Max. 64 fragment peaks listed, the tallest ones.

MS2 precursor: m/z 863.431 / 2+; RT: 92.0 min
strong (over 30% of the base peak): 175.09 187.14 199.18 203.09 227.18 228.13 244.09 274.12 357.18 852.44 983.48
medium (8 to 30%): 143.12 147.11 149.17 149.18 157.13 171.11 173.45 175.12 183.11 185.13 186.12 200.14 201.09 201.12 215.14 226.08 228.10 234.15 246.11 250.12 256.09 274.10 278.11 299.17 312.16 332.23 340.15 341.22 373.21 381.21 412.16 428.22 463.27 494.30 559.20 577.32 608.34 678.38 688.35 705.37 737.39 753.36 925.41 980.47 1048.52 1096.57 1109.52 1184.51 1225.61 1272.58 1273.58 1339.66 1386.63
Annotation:
ion	m/z
y(1)	147.11
y(3)	332.23
y(4)	463.27
y(5)	577.32
y(6)	705.37
y(7)	852.44
y(8)	983.48
y(9)	1096.57
y(10)	1225.61
y(11)	1339.66
b(2)	203.09
b(3)	274.12
y(6)-NH3	688.35
a(2)	175.09
int. ALN	299.17
int. LNE	357.18
int. ALNE	428.22
Putative IDs:
1. AMALNEIMFQNMGKK, probability 0.99
Chemical formula: C74H124N20O21S3 | Share of listed intensity explained: 36% | Bonds covered: 12 of 14 | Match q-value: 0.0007 | Neutral mass: 1724.847 Da | Residues the ladder does not order: A1-M2, G13-K14
Likely interfering peptide: IIINYENEENLFSK, charge 2, m/z 863.44; its peaks: b(2) 227.18, y(2) 234.15, y(3) 381.21, y(4) 494.30, y(5) 608.34, y(6) 737.39, y(8) 980.47, y(9) 1109.52, y(10) 1272.58, y(11) 1386.63

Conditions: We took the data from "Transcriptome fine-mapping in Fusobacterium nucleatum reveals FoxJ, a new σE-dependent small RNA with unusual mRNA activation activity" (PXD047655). The sample analysed here came from Fusobacterium nucleatum subsp. nucleatum ATCC 23726. The sample: strain: ATCC 23726; material: cells; genome: NZ_CP028109.1. Enzyme used for proteolysis: trypsin. Acquired on Orbitrap Fusion with HCD.